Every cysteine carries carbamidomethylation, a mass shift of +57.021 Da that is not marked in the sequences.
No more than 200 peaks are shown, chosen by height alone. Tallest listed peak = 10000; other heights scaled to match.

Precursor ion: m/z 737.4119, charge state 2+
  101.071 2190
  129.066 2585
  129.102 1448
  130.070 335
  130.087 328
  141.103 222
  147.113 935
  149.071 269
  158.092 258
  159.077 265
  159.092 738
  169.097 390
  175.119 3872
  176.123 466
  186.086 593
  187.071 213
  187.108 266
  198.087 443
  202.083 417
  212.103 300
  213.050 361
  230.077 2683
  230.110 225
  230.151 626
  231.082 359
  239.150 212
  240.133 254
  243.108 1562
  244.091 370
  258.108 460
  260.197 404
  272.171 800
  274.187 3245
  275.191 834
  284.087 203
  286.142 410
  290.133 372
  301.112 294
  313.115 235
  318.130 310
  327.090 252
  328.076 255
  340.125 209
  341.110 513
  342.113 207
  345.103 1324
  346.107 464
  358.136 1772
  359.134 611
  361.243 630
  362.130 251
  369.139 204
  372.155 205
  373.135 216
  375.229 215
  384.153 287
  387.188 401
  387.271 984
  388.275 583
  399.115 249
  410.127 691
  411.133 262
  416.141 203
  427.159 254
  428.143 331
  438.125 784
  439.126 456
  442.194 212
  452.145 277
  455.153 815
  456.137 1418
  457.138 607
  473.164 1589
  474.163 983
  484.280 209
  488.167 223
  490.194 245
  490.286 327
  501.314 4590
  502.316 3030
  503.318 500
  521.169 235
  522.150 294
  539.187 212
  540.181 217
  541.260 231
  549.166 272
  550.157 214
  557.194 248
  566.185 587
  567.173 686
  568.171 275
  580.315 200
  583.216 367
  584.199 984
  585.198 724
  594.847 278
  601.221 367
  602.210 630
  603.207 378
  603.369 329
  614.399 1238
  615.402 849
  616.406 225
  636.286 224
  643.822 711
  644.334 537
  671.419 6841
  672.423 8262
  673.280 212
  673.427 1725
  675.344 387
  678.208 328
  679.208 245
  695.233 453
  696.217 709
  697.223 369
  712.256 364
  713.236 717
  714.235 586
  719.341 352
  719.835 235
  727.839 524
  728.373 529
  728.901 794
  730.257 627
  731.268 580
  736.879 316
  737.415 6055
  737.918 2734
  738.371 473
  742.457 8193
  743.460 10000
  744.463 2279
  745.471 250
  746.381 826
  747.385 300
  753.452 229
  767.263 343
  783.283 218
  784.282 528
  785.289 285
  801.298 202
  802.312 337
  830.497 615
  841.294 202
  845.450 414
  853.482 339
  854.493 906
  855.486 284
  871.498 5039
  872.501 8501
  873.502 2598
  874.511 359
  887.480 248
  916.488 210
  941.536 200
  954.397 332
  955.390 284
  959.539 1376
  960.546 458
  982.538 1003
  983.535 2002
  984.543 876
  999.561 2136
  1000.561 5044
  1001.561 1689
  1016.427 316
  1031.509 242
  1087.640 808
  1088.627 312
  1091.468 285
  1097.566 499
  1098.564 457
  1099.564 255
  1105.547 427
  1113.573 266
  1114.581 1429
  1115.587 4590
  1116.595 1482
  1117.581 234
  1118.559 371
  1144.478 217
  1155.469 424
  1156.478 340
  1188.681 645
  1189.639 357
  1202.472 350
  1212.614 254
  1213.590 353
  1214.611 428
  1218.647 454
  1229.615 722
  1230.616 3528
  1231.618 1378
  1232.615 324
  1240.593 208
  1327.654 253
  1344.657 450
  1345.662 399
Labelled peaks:
ion	m/z
y1	147.11
y2	260.20
y3	361.24
y4	490.29
y5	603.37
y7	830.50
y8	959.54
y9	1087.64
y10	1188.68
y10 2+	594.85
b2	187.07
b3	286.14
b4	387.19
b6	644.33
b10	1113.57
b11	1214.61
y1-H2O	129.10
y1-NH3	130.09
y8-H2O	941.54
a2	159.08
precursor-NH3 2+	728.90
precursor 2+	737.42
immonium Q	101.07
precursor 2+ iso1	737.92
y8 iso1	960.55
Ranking:
1. ADVTKEQVLETLK: 90%
Modifications: none; Precursor error: +0.4 ppm; Explained intensity: 12%; Backbone bonds with an ion: 10 of 12; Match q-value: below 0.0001
Probably co-isolated: GANDDQEAGINIVR, 2+, precursor 736.36. Ions: b2 129.07, y1 175.12, b3 243.11, y2 274.19, b4 358.14, y3 387.27, b5 473.16, y4 501.31, b6 601.22, y5 614.40, y6 671.42, y7 742.46, b8 801.30, y8 871.50, y9 999.56, y10 1114.58, y11 1229.62

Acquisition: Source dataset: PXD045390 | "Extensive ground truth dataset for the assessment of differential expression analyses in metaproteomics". Protein cleavage by trypsin. For these measurements the instrument was Orbitrap Exploris 480 and fragmentation was done by HCD.